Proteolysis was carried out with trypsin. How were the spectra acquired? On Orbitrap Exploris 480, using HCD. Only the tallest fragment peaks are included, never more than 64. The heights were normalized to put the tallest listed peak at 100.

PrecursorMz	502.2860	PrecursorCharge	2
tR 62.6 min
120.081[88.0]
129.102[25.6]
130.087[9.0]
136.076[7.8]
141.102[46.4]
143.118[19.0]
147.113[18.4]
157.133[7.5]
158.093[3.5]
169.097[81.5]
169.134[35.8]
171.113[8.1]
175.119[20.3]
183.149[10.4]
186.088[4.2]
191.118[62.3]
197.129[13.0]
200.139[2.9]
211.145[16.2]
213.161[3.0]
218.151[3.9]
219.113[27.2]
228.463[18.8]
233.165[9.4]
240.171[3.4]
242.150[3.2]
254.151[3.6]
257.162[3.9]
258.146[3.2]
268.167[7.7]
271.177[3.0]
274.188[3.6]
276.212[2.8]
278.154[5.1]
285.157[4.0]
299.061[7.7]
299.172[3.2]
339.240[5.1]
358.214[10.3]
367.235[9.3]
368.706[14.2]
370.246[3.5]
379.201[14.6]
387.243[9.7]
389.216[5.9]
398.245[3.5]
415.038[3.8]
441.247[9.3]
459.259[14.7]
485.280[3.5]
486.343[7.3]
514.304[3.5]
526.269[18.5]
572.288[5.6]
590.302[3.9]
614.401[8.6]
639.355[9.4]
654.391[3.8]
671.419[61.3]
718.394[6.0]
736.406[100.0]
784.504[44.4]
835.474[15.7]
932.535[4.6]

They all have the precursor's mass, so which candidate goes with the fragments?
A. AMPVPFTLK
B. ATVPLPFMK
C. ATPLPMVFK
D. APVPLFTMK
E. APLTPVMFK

Answer: D (APVPLFTMK).

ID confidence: 0.99
Ions assigned:
120.081 → imm(F)
129.102 → y1-H2O+
130.087 → y1-NH3+
141.102 → a2+
147.113 → y1+
169.097 → b2+
169.134 → internal PV-CO
183.149 → internal PL-CO
197.129 → internal PV
211.145 → internal PL
240.171 → a3+
268.167 → b3+
278.154 → y2+
358.214 → internal PLF
368.706 → y6++
379.201 → y3+
459.259 → internal PLFT
526.269 → y4+
590.302 → internal PLFTM
639.355 → y5+
718.394 → y6-H2O+
736.406 → y6+
835.474 → y7+
932.535 → y8+
Probable co-eluting peptide: AFLGQVLVR/2 at m/z 501.81, with y1+ 175.119, b2+ 219.113, y2+ 274.188, b4+ 389.216, y4+ 486.343, y5+ 614.401, y6+ 671.419, y7+ 784.504